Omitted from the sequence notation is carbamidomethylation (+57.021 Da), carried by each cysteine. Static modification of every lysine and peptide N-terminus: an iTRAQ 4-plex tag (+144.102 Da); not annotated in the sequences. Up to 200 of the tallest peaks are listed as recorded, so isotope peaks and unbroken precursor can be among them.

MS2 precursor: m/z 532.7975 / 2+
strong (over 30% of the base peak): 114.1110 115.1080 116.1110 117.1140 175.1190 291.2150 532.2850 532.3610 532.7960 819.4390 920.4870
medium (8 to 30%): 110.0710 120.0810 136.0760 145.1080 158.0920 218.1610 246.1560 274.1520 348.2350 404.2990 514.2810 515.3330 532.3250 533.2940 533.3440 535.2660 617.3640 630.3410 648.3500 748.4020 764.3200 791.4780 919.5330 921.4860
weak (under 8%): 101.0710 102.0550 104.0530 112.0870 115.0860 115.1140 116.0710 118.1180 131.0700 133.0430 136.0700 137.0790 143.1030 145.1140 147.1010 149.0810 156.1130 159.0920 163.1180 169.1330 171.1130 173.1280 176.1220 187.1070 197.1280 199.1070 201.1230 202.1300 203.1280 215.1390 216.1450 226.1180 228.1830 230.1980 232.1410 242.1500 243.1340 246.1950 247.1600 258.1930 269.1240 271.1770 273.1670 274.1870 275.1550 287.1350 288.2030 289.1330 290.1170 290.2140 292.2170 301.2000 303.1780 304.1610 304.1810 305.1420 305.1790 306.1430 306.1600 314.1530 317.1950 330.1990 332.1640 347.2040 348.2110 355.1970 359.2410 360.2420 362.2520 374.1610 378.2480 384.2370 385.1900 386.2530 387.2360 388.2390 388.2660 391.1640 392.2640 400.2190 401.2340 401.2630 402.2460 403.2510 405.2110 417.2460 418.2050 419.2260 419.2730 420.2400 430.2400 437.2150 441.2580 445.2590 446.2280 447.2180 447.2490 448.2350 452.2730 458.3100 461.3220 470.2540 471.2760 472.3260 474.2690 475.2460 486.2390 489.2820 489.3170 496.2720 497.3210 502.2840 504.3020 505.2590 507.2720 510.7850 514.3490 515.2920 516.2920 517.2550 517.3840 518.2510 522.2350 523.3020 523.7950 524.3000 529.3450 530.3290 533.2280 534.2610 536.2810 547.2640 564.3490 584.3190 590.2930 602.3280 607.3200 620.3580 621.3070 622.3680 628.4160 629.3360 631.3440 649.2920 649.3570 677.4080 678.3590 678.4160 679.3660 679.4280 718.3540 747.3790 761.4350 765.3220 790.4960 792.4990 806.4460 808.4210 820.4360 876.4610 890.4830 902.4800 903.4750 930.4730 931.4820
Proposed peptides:
  TAMSLIER: 99%
Mods: only the fixed ones | Precursor mass error: -1.2 ppm | Intensity explained: 47% | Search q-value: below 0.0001 | Protein match: Activating signal cointegrator 1 complex subunit 3 (Ascc3, E9PZJ8) | Residues: 732-739 | Observed mass: 1063.580 Da
Ions assigned: imm(E) 102.06 | imm(M) 104.05 | imm(R-NH3) 112.09 | reporter 114.11 | reporter 115.11 | reporter 115.11 | reporter 116.11 | reporter 117.11 | reporter 13C 118.12 | tag ion 145.11 | y1-NH3 158.09 | y1 175.12 | y1 13C 176.12 | a1 218.16 | b1 246.16 | b1 13C 247.16 | y2-NH3 287.14 | int(AMS) 290.12 | y2 304.16 | int(MSL-H2O) 314.15 | b2 317.20 | int(MSL) 332.16 | y3-NH3 400.22 | y3 417.25 | a3 420.24 | b3 448.24 | a4 507.27 | b4-H2O 517.26 | prec-H2O^2+ 523.80 | prec-H2O^2+ 13C 524.30 | y4 530.33 | prec^2+ 532.80 | prec^2+ 13C 533.29 | b4 535.27 | y5 617.36 | a5 620.36 | b5-H2O 630.34 | b5-H2O 13C 631.34 | b5 648.35 | b5 13C 649.36 | y6 748.40 | b6 761.44 | y7 819.44 | y7 13C 820.44 | b7 890.48

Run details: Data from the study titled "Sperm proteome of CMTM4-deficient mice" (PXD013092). Biological source: Mus musculus. Conditions of this sample: material: sperm; itraq mix: Cmtm4 knockout and wild type. The peptides come from proteins digested with trypsin. Measurements were performed with Q Exactive as the instrument.